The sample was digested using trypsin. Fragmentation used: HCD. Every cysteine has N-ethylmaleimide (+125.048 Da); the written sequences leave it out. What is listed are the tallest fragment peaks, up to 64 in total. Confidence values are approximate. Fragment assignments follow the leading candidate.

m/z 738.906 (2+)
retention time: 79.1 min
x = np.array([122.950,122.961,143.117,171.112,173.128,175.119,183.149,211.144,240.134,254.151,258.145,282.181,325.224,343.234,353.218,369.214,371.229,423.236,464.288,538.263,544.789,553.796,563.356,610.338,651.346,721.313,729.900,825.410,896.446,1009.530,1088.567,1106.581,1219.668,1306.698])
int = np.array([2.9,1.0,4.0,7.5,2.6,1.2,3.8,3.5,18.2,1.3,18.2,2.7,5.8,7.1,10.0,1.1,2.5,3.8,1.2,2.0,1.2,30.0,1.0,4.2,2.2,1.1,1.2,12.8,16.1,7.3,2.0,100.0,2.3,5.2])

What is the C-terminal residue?
That is arginine (R).

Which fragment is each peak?
y1 +R = 175.119, y3 +FT = 423.236, y4 +D = 538.263, y5 +L = 651.346, y7 +SS = 825.410, y8 +A = 896.446, y9 +L = 1009.530, y10 +P = 1106.581, y10^2+ = 553.796, y11 +L = 1219.668, y11^2+ = 610.338, y12 +S = 1306.698, b2 +VA = 171.112, b3 +S = 258.145, b4 +L = 371.229, y10-18 = 1088.567, y10-18^2+ = 544.789, b3-18 = 240.134, b4-18 = 353.218, b6-18 = 563.356, a2 = 143.117, a4 = 343.234, precursor-18^2+ = 729.900, internal LP-28 = 183.149, internal LP = 211.144, internal PLA = 282.181, internal ASLP = 369.214

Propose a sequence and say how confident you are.
VASLPLASSLDFTR (confident)

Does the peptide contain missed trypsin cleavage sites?
None.